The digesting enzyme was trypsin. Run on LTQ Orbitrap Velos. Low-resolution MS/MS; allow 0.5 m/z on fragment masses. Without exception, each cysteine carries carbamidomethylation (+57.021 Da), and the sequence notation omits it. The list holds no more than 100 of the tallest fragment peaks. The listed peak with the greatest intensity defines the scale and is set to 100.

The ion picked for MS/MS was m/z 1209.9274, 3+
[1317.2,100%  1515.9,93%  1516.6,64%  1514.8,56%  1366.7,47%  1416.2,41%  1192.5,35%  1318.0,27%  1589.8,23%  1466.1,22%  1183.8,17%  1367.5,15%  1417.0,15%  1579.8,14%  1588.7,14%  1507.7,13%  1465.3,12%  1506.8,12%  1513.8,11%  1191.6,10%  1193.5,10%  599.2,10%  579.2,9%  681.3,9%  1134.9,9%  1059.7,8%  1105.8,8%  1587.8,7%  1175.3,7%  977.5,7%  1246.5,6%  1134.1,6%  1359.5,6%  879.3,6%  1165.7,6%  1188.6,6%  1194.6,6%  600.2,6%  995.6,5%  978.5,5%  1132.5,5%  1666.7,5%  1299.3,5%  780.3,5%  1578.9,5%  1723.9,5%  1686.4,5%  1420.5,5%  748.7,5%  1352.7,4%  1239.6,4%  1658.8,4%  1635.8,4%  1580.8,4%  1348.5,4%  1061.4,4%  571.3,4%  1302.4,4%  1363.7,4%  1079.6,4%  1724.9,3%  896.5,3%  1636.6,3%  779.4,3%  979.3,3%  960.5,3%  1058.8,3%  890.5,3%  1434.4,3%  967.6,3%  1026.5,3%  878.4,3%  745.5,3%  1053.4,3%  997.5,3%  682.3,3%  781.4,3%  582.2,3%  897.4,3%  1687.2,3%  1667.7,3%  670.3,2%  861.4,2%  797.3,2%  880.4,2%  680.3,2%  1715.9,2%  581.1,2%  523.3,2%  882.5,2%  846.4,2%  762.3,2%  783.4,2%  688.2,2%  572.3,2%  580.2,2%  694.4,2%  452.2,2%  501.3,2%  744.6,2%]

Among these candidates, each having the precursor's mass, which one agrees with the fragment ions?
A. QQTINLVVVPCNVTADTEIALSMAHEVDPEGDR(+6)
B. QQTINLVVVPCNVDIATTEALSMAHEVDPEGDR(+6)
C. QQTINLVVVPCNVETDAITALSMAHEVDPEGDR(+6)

Candidate B.

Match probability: 0.99
Annotated peaks: 579.2: y5; 580.2: y5 isotope; 680.3: b6-H2O; 681.3: b6-NH3; 682.3: b6-NH3 isotope; 779.4: b7-H2O; 797.3: b7; 896.5: b8; 995.6: b9; 1059.7: y9; 1183.8: b22++; 1188.6: y22++; 1317.2: y24++; 1348.5: y12; 1366.7: b12 or y25++; 1416.2: y26++; 1466.1: y27++; 1516.6: b28-H2O++ or b28-NH3++; 1579.8: y29++; 1635.8: y30++; 1686.4: y31++